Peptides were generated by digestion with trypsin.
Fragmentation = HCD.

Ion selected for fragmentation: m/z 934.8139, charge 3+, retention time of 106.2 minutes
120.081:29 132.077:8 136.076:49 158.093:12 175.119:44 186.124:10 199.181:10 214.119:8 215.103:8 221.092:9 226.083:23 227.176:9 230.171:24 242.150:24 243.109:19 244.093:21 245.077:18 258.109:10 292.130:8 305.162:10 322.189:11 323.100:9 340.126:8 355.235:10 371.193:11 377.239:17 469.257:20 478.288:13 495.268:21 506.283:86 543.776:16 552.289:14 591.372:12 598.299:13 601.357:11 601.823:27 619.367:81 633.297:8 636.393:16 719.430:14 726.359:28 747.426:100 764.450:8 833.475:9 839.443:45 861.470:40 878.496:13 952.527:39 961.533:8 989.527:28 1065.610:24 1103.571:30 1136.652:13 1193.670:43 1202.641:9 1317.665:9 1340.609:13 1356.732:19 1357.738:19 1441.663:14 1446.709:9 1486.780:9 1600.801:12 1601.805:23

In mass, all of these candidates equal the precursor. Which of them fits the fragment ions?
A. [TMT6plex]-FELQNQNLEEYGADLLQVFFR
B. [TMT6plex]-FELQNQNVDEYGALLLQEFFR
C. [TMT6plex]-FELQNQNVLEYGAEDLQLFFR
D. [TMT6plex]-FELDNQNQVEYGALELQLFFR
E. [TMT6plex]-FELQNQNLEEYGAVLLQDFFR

Answer: B

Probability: 0.99
Assignments:
y1 175.119
y2 322.189
y3 469.257
y4 598.299
y5 726.359
y6 839.443
y7 952.527
y8 1065.610
y9 1136.652
y10 1193.670
y11 1356.732
y13 1600.801
b1 377.239
b2 506.283
b3 619.367
b4 747.426
b5 861.470
b6 989.527
b7 1103.571
b8 1202.641
b9 1317.665
b10 1446.709
y1-NH3 158.093
y2-NH3 305.162
b3-H2O 601.357
a2 478.288
a3 591.372
a4 719.430
a5 833.475
a6 961.533
NV-CO internal 186.124
LL-CO internal 199.181
NV internal 214.119
VD internal 215.103
YG internal 221.092
LL internal 227.176
LQ internal 242.150
QN internal 243.109
DE internal 245.077
QE internal 258.109
YGA internal 292.130
LLQ internal 355.235
ELQ internal 371.193
immonium F 120.081
immonium Y 136.076
intact tag 230.171
y11 isotope 1357.738
y13 isotope 1601.805